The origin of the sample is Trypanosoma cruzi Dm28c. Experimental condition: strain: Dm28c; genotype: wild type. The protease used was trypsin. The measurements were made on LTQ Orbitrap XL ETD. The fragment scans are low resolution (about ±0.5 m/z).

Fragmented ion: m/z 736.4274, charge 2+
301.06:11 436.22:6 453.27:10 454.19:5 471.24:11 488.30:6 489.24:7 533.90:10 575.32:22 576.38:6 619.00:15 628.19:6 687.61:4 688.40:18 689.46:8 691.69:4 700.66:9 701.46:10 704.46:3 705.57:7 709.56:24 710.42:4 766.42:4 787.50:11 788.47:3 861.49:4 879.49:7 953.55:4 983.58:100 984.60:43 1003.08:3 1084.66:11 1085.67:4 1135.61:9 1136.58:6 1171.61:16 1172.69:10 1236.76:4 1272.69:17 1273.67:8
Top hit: AQTSTPVVISTVLR
Posterior probability: 0.99
Molecular formula: C64H114N18O21
Error: -0.2 ppm
Bond coverage: 8 of 13
Measured neutral mass: 1470.840 Da
Fragment assignments: 488.30 = y4, 575.32 = y5, 688.40 = y6, 787.50 = y7, 983.58 = y9, 1084.66 = y10, 1171.61 = y11, 1272.69 = y12, 301.06 = b3, 489.24 = b5, 533.90 = y10-H2O++, 766.42 = b8-H2O, 879.49 = b9-H2O, 471.24 = b5-H2O or y4-NH3, 576.38 = y5 13C, 689.46 = y6 13C, 788.47 = y7 13C, 1172.69 = y11 13C, 1273.67 = y12 13C